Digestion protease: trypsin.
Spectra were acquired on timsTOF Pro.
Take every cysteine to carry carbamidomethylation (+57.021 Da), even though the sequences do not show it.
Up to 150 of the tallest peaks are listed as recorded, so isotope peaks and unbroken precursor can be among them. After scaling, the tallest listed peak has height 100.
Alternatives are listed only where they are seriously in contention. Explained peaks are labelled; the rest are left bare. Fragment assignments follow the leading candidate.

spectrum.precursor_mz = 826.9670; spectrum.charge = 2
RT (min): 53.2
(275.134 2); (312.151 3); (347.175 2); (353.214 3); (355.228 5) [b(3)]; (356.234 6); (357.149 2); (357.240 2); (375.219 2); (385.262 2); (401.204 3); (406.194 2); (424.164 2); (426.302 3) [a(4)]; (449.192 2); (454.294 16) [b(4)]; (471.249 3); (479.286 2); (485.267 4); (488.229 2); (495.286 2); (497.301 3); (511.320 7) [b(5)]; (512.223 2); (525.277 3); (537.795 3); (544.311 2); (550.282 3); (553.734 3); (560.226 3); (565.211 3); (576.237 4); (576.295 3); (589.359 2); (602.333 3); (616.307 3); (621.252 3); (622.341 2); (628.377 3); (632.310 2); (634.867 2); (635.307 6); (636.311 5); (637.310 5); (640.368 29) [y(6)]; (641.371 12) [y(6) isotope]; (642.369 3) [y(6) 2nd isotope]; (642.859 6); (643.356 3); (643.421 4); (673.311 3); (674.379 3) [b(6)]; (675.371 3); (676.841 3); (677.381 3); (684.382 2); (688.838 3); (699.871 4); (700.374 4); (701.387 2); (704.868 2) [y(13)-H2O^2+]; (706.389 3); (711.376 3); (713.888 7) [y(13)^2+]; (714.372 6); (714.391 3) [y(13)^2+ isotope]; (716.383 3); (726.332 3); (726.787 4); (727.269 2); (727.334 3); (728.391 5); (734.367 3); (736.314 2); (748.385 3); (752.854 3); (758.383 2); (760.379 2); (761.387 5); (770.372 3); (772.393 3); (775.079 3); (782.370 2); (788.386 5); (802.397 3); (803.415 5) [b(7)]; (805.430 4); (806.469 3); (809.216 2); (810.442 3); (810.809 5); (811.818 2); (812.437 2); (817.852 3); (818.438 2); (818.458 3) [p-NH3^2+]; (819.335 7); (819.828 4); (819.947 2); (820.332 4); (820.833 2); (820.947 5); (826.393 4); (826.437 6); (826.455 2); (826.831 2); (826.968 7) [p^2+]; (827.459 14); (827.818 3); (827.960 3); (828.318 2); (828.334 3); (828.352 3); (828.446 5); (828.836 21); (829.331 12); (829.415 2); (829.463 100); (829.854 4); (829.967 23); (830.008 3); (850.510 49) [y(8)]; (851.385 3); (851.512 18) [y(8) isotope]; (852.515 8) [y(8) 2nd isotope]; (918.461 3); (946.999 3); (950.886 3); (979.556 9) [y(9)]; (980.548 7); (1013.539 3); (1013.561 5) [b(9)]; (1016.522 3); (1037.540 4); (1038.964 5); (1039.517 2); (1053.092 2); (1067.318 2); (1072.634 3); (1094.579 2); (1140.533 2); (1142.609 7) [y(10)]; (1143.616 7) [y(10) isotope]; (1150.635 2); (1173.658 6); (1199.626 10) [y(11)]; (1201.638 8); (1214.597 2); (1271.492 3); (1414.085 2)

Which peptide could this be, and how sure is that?
LIQVGYEPLPPTIGR [high]

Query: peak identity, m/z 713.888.
The peak at m/z 713.888 comes from y(13)^2+, that is, the last 13 residues (QVGYEPLPPTIGR), charge 2+.